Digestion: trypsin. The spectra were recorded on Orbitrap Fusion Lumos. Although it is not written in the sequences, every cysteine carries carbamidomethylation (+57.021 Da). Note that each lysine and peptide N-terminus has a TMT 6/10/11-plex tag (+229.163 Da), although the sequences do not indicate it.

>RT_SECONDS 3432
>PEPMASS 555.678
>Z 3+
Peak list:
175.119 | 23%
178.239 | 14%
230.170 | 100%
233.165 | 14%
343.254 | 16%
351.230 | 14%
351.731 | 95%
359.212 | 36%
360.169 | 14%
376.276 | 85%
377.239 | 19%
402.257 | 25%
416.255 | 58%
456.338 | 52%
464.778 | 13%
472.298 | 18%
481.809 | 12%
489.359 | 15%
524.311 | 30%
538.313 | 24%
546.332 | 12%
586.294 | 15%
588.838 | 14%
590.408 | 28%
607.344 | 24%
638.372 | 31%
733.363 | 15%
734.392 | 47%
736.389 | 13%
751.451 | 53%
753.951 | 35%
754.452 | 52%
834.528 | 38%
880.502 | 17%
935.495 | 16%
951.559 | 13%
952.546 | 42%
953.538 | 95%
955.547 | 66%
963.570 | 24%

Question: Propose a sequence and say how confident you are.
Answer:
#1 KDEPFTLK, probability 99%

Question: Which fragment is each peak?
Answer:
ion	m/z
tag ion	230.170
b2++	351.731
y1	376.276
b3++	416.255
b4++	464.778
y2	489.359
b5++	538.313
b6++	588.838
y3	590.408
y5	834.528
y6	963.570